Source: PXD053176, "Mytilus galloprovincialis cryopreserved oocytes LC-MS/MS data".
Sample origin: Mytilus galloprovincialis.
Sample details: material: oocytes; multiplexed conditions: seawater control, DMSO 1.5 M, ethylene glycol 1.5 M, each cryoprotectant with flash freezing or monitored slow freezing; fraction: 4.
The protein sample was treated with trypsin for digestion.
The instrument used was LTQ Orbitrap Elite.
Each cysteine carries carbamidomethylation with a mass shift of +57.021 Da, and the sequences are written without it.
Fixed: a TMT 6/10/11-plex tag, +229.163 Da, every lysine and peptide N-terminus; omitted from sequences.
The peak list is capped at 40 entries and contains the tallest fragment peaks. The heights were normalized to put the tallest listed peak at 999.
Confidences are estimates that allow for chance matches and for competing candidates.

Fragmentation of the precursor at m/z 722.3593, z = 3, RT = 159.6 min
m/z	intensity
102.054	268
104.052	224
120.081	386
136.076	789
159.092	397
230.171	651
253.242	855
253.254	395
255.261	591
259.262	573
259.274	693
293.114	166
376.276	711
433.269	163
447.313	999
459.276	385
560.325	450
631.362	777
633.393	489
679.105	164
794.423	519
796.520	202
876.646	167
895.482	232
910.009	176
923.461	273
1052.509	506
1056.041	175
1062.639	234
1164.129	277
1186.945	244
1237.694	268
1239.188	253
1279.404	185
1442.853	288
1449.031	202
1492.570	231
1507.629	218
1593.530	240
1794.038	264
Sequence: ASATAYEEMSDFWAK (confidence 0.99)
Modified residues: only the fixed ones
Formula: C92[13C]8H147N19[15N]2O30S
Calculated monoisotopic mass: 2164.0553 Da
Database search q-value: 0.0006
Taxon: Mytilus galloprovincialis
Measured neutral mass: 2164.056 Da
Labelled peaks:
immonium E	102.05
immonium M	104.05
immonium F	120.08
immonium Y	136.08
immonium W	159.09
whole tag	230.17
int YE	293.11
y1	376.28
y2	447.31
b3	459.28
b4	560.33
b5	631.36
y3	633.39
b6	794.42
y5	895.48
b7	923.46
b8	1052.51